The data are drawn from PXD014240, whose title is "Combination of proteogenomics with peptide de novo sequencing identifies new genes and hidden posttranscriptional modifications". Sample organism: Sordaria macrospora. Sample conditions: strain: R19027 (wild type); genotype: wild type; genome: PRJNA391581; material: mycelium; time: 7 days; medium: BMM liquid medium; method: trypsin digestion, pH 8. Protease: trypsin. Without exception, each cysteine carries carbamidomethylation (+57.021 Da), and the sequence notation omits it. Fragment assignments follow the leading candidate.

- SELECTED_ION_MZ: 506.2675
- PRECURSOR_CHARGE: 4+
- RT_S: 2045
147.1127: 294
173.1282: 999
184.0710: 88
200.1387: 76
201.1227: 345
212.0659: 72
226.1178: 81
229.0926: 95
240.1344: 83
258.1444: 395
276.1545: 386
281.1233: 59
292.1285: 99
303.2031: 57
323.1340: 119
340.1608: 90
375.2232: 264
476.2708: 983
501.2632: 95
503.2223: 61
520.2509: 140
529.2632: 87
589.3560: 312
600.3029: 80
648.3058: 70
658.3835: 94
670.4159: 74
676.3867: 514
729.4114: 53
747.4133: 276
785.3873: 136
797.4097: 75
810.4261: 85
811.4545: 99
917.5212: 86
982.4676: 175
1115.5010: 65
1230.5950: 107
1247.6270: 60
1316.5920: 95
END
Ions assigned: 147.11 y1 +K, 276.15 y2 +E, 375.22 y3 +V, 476.27 y4 +T, 589.36 y5 +L, 676.39 y6 +S, 917.52 y9 +GLA, 229.09 b2 +NN, 520.25 b4 +KY, 648.31 b5 +Q, 258.14 y2-H2O, 729.41 y7-H2O, 212.07 b2-NH3, 340.16 b3-NH3, 503.22 b4-NH3, 173.13 internal SL-CO, 201.12 internal SL, 292.13 internal YQ
Top candidate: NNKYQVDKDGLASLTVEK
Est. probability: 0.99
Mods: none | Chemical formula: C87H144N24O31 | Calculated monoisotopic mass: 2021.0429 Da | Bonds covered: 10 of 17 | Source protein: Uncharacterized protein (SMACR_03939, A0A8S9A350) | Measured neutral mass: 2021.041 Da | Order taken from the database: K3-Y4, V6-D9, G10-A12